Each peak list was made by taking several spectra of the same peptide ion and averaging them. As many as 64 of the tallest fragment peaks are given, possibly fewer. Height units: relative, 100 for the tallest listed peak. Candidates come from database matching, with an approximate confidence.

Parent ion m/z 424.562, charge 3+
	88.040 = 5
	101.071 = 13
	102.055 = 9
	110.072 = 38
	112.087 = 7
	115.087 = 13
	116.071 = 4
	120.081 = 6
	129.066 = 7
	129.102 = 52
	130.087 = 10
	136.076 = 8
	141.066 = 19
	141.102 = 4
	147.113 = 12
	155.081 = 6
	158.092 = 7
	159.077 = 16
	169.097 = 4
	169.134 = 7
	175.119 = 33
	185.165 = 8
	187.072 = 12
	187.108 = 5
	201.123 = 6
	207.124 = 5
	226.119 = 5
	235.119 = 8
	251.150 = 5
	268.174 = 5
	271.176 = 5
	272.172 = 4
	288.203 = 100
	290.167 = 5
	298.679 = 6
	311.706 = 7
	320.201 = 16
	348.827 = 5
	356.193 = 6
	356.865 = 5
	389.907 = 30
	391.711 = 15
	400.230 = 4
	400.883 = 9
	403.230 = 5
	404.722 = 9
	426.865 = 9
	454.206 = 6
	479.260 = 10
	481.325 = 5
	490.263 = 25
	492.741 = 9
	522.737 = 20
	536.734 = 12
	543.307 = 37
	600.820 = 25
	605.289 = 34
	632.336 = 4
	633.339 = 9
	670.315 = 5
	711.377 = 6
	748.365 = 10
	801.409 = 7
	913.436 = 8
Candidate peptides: {"ADKRPVN(deam)SDLR": "confident"}
PTMs: deamidation on N7; Intensity explained: 45%; Bonds covered: 9 of 10; Source protein: Replicative DNA helicase DnaB (dnaB, P0ACB0); Species: Escherichia coli
Assigned peaks: y1 at 175.119 | y2 at 288.203 | y3 at 403.230 | y4 at 490.263 | y5 at 605.289 | y7 at 801.409 | y8++ at 479.260 | y9++ at 543.307 | y10++ at 600.820 | y10+++ at 400.883 | b2 at 187.072 | b7++ at 391.711 | b9++ at 492.741 | y2-NH3 at 271.176 | a2 at 159.077 | internal DKR at 400.230 | internal KRPV at 481.325 | Imm-D at 88.040 | Imm-R-NH3 at 112.087

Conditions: The sample is from Escherichia coli. Peptide fragmentation: HCD.